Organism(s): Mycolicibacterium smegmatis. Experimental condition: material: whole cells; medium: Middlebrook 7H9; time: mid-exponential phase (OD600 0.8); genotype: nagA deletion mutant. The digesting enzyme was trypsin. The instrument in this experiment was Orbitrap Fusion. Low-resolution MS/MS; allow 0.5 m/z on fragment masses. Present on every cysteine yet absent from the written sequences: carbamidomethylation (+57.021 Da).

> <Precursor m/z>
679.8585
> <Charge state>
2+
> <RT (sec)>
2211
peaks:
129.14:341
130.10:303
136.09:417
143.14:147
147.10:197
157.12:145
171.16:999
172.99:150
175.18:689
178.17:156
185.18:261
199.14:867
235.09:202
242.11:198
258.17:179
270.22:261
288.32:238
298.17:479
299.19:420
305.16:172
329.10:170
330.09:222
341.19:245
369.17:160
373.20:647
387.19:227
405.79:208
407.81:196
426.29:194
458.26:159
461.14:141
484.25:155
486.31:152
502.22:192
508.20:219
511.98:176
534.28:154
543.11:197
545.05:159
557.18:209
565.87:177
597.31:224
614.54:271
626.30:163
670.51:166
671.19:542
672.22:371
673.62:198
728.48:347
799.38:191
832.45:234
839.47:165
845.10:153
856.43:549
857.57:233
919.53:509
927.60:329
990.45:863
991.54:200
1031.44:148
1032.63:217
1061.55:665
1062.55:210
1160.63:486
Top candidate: VVVAASCGIEPTR, confident, 99%
PTMs: only the fixed ones | Elemental formula: C57H99N17O19S | Theoretical neutral mass: 1357.7024 Da | Precursor error: +0.0 ppm | Intensity explained: 49% | Backbone bonds with an ion: 8 of 12 | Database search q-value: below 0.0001 | Stretches of unproven order: C7-I9, P11-T12
Interpreted peaks:
y1-H2O: 157.12
a2: 171.16
y1: 175.18
b2: 199.14
y2-H2O: 258.17
a3: 270.22
b3: 298.17
a4: 341.19
b4: 369.17
y3: 373.20
y4-H2O: 484.25
y4: 502.22
y5-H2O: 597.31
precursor-H2O++: 671.19
y7: 832.45
b9-H2O: 839.47
y8: 919.53
y9: 990.45
y9 isotope: 991.54
y10: 1061.55
y10 isotope: 1062.55
y11: 1160.63